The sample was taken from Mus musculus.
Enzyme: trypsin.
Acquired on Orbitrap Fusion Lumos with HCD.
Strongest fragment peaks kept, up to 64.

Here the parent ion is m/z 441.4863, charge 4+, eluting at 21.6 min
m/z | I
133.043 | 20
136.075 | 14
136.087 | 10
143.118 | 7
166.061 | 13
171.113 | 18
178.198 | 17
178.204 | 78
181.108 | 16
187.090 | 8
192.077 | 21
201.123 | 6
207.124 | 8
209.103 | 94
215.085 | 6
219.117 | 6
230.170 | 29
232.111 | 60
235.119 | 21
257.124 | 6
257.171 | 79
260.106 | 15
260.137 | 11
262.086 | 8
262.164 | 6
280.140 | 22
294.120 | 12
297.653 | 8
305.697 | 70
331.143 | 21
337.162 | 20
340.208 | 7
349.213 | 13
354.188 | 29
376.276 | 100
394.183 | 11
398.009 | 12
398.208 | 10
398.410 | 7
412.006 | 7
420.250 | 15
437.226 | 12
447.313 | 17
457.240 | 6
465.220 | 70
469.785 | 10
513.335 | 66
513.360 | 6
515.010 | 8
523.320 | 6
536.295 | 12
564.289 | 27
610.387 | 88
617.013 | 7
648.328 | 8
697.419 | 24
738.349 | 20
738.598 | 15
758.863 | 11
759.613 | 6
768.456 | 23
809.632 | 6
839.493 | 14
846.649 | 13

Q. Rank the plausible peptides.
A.
- AHAGQVTC[Carbamidomethyl]VAASPHK[TMT6plex] | high, 99%

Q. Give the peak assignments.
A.
376.276 y1
513.335 y2
257.171 y2++
610.387 y3
305.697 y3++
697.419 y4
349.213 y4++
768.456 y5
839.493 y6
420.250 y6++
469.785 y7++
209.103 b2
280.140 b3
337.162 b4
465.220 b5
564.289 b6
340.208 y4-H2O++
181.108 a2
536.295 a6
437.226 precursor-NH3++++
143.118 int. VA-CO
171.113 int. VA
201.123 int. VT
207.124 int. PH-CO
232.111 int. C[Carbamidomethyl]V-CO
235.119 int. PH
257.124 int. AGQ
260.106 int. C[Carbamidomethyl]V
262.086 int. TC[Carbamidomethyl]
331.143 int. C[Carbamidomethyl]VA
394.183 int. HAGQ
133.043 immonium C(cam)
230.170 whole tag

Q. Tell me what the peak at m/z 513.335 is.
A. At m/z 513.335 the ion is y2, which denotes the last 2 residues (HK), charge 1+.

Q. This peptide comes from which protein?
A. Methylosome protein WDR77 (Wdr77, Q99J09), residues 165 to 179.

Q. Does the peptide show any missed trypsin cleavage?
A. No.